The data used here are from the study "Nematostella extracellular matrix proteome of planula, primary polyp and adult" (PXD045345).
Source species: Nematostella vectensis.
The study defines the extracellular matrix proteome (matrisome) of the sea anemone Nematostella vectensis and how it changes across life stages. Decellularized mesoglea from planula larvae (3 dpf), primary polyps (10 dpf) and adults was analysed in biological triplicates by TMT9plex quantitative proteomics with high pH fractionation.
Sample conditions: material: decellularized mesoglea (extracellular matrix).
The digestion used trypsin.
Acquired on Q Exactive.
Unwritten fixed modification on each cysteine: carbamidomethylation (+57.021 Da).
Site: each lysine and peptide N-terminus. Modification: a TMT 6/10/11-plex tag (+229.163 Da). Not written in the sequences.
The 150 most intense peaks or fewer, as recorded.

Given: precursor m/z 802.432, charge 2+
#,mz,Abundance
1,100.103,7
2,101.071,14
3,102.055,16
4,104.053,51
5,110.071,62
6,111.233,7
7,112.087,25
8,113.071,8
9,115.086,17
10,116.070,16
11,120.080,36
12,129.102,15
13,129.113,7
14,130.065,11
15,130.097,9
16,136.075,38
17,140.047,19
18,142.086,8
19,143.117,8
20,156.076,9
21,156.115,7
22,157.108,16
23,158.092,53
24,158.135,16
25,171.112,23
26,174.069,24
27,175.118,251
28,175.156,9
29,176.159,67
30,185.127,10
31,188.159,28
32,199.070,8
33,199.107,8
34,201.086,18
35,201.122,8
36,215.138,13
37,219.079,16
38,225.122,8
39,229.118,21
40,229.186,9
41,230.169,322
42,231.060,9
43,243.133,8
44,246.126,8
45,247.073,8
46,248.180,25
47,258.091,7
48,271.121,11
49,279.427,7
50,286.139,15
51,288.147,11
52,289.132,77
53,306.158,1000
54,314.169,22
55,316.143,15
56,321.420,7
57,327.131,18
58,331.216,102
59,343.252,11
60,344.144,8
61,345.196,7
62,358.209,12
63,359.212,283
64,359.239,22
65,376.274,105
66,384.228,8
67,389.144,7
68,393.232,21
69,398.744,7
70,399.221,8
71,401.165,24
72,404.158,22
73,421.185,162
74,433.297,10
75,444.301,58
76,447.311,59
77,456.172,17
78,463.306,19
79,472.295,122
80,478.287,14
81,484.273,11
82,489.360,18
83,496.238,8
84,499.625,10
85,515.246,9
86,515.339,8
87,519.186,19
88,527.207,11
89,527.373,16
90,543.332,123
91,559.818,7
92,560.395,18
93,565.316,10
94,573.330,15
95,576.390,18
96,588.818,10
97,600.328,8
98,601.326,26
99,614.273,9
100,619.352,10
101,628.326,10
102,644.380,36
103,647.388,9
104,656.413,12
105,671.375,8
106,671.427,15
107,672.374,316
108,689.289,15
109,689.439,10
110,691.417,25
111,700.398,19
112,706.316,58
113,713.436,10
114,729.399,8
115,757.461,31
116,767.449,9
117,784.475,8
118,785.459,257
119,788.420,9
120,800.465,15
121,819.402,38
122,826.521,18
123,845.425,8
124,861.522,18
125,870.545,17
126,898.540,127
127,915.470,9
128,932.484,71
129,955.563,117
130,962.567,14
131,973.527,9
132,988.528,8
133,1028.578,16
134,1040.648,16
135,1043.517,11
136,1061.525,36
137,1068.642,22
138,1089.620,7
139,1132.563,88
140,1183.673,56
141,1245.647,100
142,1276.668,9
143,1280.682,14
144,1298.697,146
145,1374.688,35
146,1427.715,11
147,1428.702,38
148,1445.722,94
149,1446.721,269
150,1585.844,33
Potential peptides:
* EIAELLGIDDMR: confident
Mods: only the fixed ones
Chemical formula: C66[13C]4H119N16[15N]O23S
Monoisotopic mass: 1602.8490 Da
Protein match: Small ribosomal subunit protein uS5m (NEMVEDRAFT_v1g199928, A7RP03)
Residues: 234-245
Observed mass: 1602.849 Da
Residues whose order the peaks leave open: none
Fragment ions: 102.055 imm(E); 104.053 imm(M); 112.087 imm(R-NH3); 129.113 imm(R); 143.117 internal-LG-CO; 157.108 y1-H2O+; 158.092 y1-NH3+; 171.112 internal-LG; 175.118 y1+; 185.127 internal-IA; 201.086 internal-AE; 201.122 internal-ID-CO; 215.138 internal-EL-CO; 219.079 internal-DM-CO; 225.122 internal-EL-H2O; 229.118 internal-ID; 230.169 cleaved tag; 231.060 internal-DD; 243.133 internal-EL; 247.073 internal-DM; 286.139 internal-GID; 288.147 y2-H2O+; 289.132 y2-NH3+; 306.158 y2+; 314.169 internal-IAE; 331.216 a1+; 344.144 internal-IDD; 359.212 b1+; 399.221 internal-LGID; 401.165 internal-GIDD; 404.158 y3-NH3+; 421.185 y3+; 444.301 a2+; 472.295 b2+; 515.339 a3+; 519.186 y4-NH3+; 543.332 b3+; 644.380 a4+; 672.374 b4+; 689.289 y6-NH3+; 706.316 y6+; 757.461 a5+; 767.449 b5-H2O+; 785.459 b5+; 819.402 y7+; 870.545 a6+; 898.540 b6+; 932.484 y8+; 955.563 b7+; 1040.648 a8+; 1043.517 y9-H2O+; 1061.525 y9+; 1068.642 b8+; 1132.563 y10+; 1183.673 b9+; 1245.647 y11+; 1280.682 b10-H2O+; 1298.697 b10+